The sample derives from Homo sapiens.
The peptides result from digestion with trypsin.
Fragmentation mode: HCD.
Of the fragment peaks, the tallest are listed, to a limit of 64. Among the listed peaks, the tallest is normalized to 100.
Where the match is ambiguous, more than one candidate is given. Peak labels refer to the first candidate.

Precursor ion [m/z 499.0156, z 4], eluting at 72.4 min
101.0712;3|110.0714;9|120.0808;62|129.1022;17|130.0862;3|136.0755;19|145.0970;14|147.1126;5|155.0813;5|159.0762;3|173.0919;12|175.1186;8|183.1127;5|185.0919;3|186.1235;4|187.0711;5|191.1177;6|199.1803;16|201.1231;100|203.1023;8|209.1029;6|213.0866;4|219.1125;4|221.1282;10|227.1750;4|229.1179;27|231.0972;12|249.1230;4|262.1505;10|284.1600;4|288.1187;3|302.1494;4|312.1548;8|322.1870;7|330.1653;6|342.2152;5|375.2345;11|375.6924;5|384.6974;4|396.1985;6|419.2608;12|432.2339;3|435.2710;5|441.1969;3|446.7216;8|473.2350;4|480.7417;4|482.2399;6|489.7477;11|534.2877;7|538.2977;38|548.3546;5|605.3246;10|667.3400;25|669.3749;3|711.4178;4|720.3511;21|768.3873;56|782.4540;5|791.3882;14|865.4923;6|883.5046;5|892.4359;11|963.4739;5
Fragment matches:
mz,ion
120.0808,F immonium
720.3511,y7
136.0755,Y immonium
129.1022,y1-H2O
199.1803,a2
791.3882,y8
419.2608,y4
892.4359,y9
605.3246,y6
110.0714,H immonium
446.7216,y9^2+
534.2877,y5
322.1870,internal LAH
396.1985,y8^2+
482.2399,y10^2+
865.4923,b8-H2O
782.4540,b7
435.2710,b4
147.1126,y1
883.5046,b8
963.4739,y10
548.3546,b5
227.1750,b2
711.4178,b6
473.2350,y10-H2O^2+
288.1187,internal TAD
130.0862,y1-NH3
Likeliest peptide: LLAHLYATFATADADSGKK
P(correct): 99%
Chemical formula: C90H141N23O28
Theoretical neutral mass: 1992.0316 Da
Explained intensity: 39%
Protein's organism: Homo sapiens
Order not shown by the fragments: A3-H4, S16-K18